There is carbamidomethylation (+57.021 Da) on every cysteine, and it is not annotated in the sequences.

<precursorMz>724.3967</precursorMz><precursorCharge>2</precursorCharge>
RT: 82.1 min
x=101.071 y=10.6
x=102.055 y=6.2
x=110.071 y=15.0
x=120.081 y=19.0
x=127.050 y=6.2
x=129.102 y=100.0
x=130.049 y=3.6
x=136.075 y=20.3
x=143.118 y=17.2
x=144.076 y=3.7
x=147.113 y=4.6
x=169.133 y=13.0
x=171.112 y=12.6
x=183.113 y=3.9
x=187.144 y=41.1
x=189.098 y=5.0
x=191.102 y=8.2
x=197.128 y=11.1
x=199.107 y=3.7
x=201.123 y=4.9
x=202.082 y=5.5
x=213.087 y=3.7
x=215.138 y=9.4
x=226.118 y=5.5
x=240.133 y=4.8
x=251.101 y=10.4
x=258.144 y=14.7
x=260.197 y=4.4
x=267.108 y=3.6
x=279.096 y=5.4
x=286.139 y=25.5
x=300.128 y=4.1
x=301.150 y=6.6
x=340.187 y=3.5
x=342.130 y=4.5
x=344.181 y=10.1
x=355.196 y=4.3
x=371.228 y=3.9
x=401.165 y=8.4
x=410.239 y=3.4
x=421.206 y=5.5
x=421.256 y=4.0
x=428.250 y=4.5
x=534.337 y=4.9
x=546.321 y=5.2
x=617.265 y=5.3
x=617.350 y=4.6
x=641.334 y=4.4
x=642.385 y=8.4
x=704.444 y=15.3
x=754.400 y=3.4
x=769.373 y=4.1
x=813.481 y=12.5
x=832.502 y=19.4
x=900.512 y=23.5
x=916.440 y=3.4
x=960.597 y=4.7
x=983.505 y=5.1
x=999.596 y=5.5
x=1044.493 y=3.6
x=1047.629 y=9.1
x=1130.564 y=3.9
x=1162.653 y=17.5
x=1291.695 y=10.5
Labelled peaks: y1 +K 147.113, y2 +I 260.197, y5 +SAQ 546.321, y8 +PVA 813.481, y9 +S 900.512, y10 +V 999.596, y11 +Y 1162.653, b2 +GI 171.112, b3 +D 286.139, y1-H2O 129.102, y3-NH3 371.228, a2 143.118, a3 258.144, int(SPVA) 355.196, immonium Q 101.071, immonium Y 136.075
Match: GIDYVSPVASAQIK
Match probability: 0.99
PTMs: none
Calculated monoisotopic mass: 1446.7718 Da
Share of listed intensity explained: 44%
Bond coverage: 8 of 13
Species: Bacillus subtilis
Measured neutral mass: 1446.779 Da
Order not fixed by the main ion series: G1-I2, P7-A9, S10-Q12

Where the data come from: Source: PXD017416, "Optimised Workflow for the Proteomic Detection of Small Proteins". Species: Bacillus subtilis subsp. subtilis str. 168. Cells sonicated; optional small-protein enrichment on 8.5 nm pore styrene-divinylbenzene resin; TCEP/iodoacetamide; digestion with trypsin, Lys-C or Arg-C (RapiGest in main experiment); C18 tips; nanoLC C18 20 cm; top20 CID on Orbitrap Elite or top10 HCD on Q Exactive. Conditions of this sample: strain: 168 trp+; material: cells (intracellular proteins); extract: Lys-C digest; method: Q Exactive, HCD. Digestion: trypsin. The data were collected using HCD fragmentation.